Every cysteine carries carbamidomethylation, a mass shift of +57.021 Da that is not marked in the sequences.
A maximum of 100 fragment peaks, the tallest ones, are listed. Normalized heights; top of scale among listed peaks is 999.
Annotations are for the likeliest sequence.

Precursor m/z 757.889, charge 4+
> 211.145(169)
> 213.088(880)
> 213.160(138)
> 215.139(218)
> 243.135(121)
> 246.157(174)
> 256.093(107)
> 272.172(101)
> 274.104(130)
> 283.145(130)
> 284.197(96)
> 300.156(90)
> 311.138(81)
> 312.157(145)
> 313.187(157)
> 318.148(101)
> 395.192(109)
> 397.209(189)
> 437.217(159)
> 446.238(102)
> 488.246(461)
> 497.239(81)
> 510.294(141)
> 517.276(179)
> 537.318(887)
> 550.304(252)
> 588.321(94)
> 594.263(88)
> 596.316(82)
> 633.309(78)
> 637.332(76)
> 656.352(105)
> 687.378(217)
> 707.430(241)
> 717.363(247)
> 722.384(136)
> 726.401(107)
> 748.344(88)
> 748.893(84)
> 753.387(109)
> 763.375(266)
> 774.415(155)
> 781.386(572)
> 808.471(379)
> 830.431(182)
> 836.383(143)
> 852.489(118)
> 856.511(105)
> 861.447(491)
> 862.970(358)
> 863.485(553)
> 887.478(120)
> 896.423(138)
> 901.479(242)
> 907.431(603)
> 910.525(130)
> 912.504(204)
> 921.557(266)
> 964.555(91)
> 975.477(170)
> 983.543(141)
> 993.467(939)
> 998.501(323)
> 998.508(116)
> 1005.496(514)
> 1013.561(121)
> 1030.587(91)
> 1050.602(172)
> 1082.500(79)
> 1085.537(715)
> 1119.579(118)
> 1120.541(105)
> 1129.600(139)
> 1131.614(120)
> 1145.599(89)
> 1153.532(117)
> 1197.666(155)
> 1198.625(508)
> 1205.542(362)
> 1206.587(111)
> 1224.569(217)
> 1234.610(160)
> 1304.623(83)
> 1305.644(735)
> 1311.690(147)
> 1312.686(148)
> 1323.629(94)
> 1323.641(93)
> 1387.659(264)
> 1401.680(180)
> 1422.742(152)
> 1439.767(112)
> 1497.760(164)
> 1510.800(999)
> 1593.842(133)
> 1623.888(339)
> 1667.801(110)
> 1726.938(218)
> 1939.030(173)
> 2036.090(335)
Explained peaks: y2 246.16, y4 446.24, y5 517.28, y7 687.38, y8 774.42, y9 861.45, y10 998.50, y11 1085.54, y12 1198.63, y13 1311.69, y13++ 656.35, y14 1439.77, y15 1510.80, y16 1623.89, y17++ 862.97, y18++ 912.50, y19 1939.03, y20 2036.09, b3 300.16, b4 437.22, b5 550.30, b6 637.33, b8 781.39, b10 993.47, b10++ 497.24, b12 1205.54, b13 1304.62, y14-NH3 1422.74, b8-H2O 763.38, b14-H2O 1387.66, p-H2O++++ 753.39, PD internal 213.09, TI internal 215.14, PDV internal 312.16, IAQ internal 313.19, y13 13C 1312.69
Peptide call: LGEHLSGSPDPDVTIAQLLSHSSGLAAEAR
Reliability: very strong, 99%
Other possibilities: none
Mods: none | Chemical formula: C129H210N38O46 | Calculated mass: 3027.5261 Da | Protein: D-alanyl-D-alanine carboxypeptidase (SRIMR7_19490, A0ABY3Z301) | Protein's organism: Streptomyces rimosus | Measured neutral mass: 3027.527 Da | Residues whose order the peaks leave open: L1-E3, G7-S8, P9-D10, G24-L25, A27-E28, A29-R30

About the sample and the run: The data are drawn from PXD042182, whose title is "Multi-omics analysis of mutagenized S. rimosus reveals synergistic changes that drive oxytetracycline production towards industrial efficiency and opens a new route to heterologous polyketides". The sample is from Streptomyces rimosus subsp. rimosus. Sample details: material: cells. Proteolysis was carried out with trypsin. Measured on Q Exactive HF. Fragment m/z values are singly charged equivalents where a charge could be assigned, and as recorded otherwise.